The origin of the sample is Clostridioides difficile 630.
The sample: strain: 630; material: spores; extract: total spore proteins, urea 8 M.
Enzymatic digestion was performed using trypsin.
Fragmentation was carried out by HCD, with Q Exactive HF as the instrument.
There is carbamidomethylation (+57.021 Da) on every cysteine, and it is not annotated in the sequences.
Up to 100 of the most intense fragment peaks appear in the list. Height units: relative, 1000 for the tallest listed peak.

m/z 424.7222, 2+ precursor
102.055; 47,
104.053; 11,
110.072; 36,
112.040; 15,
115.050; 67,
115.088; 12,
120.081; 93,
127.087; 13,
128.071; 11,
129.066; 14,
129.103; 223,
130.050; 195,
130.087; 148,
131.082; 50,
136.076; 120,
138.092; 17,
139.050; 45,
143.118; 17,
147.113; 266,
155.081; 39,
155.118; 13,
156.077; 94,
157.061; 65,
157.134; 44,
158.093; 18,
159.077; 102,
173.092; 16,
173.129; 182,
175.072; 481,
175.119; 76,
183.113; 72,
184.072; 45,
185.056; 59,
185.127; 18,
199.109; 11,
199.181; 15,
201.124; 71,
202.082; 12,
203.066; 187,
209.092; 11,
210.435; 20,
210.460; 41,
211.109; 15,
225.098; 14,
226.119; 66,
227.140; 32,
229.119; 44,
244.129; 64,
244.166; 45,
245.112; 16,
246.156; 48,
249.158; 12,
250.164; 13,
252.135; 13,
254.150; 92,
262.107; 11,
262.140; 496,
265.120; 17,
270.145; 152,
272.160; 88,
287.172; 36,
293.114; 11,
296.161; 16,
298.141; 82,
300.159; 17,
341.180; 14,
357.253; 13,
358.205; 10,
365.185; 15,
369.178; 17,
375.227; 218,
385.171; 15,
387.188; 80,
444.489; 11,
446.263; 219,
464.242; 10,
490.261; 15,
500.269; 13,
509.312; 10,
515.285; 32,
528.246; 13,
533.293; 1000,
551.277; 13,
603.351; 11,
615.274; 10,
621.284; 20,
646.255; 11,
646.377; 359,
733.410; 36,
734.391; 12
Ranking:
1. DSISALDK | 99%
Formula: C35H61N9O15
Monoisotopic mass: 847.4287 Da
Explained intensity: 71%
Bond coverage: 7 of 7
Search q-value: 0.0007
From protein: Imidazole glycerol phosphate synthase subunit HisH (hisH, Q18C72)
Location: 51-58
Taxon: Clostridioides difficile
Precursor neutral mass: 847.430 Da
Order not shown by the fragments: none
Interpreted peaks: 129.103 = y1-H2O | 130.087 = y1-NH3 | 131.082 = int(SA-CO) | 147.113 = y1 | 157.134 = int(AL-CO) | 159.077 = int(SA) | 173.129 = int(SI-CO) | 175.072 = a2 | 183.113 = int(SI-H2O) | 185.056 = b2-H2O | 185.127 = int(AL) | 201.124 = int(SI) | 203.066 = b2 | 229.119 = int(LD) | 244.129 = y2-H2O | 245.112 = y2-NH3 | 254.150 = int(ISA-H2O) | 262.140 = y2 | 272.160 = int(ISA) | 298.141 = b3-H2O | 358.205 = y7-H2O²⁺ | 375.227 = y3 | 385.171 = b4-H2O | 387.188 = int(SALD) | 446.263 = y4 | 515.285 = y5-H2O | 533.293 = y5 | 646.377 = y6 | 733.410 = y7